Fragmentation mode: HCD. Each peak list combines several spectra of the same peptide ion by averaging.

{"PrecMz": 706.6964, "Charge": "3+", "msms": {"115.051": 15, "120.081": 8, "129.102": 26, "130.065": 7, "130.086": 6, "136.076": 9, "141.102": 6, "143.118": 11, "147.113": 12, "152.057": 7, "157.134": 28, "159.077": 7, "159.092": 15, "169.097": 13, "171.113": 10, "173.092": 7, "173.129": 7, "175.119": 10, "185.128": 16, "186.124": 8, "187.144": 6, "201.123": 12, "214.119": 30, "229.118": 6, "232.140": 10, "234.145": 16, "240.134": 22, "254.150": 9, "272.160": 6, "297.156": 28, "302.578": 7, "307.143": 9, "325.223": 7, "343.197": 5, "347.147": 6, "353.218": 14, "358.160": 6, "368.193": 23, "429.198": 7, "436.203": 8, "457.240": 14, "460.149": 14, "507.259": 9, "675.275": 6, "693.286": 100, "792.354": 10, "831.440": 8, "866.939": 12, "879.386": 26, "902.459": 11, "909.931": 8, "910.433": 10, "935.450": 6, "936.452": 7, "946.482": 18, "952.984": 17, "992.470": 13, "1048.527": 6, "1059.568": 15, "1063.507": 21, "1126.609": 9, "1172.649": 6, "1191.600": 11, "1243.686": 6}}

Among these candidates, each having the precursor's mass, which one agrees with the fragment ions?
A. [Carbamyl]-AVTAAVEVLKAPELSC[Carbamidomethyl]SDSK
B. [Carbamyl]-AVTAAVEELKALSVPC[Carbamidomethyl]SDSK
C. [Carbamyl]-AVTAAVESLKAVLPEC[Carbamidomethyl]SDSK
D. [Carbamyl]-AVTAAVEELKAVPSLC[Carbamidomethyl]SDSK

Selected: B, [Carbamyl]-AVTAAVEELKALSVPC[Carbamidomethyl]SDSK.

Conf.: 99%
Annotated peaks: y1 = 147.11 | y2 = 234.15 | y4 = 436.20 | y6 = 693.29 | y6^2 = 347.15 | y7 = 792.35 | y8 = 879.39 | y9 = 992.47 | y10 = 1063.51 | y11 = 1191.60 | y16^2 = 866.94 | y17^2 = 902.46 | y18^2 = 952.98 | b1 = 115.05 | b2 = 214.12 | b5 = 457.24 | b11 = 1126.61 | y1-H2O = 129.10 | y1-NH3 = 130.09 | y6-H2O = 675.28 | b3-H2O = 297.16 | b4-H2O = 368.19 | a2 = 186.12 | internal AV-CO = 143.12 | internal AL-CO = 157.13 | internal AV = 171.11 | internal TA = 173.09 | internal VT-CO = 173.13 | internal AL = 185.13 | internal VT = 201.12 | internal VE = 229.12 | internal VTA-H2O = 254.15 | internal VTA = 272.16 | internal VTAA = 343.20 | internal VEE = 358.16 | internal AVEE = 429.20 | internal PC[Carbamidomethyl]SD = 460.15